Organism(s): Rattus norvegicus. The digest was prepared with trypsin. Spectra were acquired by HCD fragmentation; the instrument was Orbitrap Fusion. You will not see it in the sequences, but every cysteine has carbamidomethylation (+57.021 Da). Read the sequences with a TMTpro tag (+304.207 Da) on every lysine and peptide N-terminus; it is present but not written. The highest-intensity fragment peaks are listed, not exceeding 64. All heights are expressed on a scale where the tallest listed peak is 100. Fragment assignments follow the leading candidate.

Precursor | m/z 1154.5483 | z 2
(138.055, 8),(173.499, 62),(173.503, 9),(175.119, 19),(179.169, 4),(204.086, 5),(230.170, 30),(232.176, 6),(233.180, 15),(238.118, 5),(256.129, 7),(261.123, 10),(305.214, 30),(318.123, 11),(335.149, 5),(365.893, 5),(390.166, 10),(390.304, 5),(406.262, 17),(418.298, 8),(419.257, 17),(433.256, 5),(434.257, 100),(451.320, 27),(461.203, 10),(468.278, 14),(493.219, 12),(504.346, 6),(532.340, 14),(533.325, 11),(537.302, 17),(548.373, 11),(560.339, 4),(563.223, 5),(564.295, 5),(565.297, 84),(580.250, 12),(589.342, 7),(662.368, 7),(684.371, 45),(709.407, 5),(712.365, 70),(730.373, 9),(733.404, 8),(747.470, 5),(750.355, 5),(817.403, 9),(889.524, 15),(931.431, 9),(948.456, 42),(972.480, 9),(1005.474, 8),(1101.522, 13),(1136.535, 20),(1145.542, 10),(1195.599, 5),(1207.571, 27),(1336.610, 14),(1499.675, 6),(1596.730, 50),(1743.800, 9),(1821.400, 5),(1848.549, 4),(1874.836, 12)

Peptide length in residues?
The peptide has 18 residues.

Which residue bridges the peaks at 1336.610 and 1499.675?
That is a gap of 163.065, so it matches tyrosine (Y) (residue mass 163.063).

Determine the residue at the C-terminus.
It is arginine (R).

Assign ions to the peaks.
175.119 = y1; 238.118 = int PTG-18; 256.129 = int PTG; 261.123 = int PY; 305.214 = intact tag; 318.123 = y2-17; 335.149 = y2; 390.166 = int PYE; 406.262 = a1; 434.257 = b1; 461.203 = int PYEA; 493.219 = y4; 537.302 = a2; 563.223 = y5-17; 565.297 = b2; 580.250 = y5; 684.371 = a3; 712.365 = b3; 750.355 = y7; 931.431 = y9-17; 948.456 = y9; 972.480 = b5; 1101.522 = b6; 1136.535 = y11; 1145.542 = precursor-18^2; 1207.571 = y12; 1336.610 = y13; 1499.675 = y14; 1596.730 = y15; 1743.800 = y16; 1874.836 = y17

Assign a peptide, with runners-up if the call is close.
1) EMFPYEASTPTGISASCR: confident

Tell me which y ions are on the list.
y1, y2, y4, y5, y7, y9, y11, y12, y13, y14, y15, y16 and y17.

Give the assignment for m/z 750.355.
Ion y7 is the peak at m/z 750.355: the last 7 residues (GISASCR), charge 1+.

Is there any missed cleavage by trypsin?
No site was missed.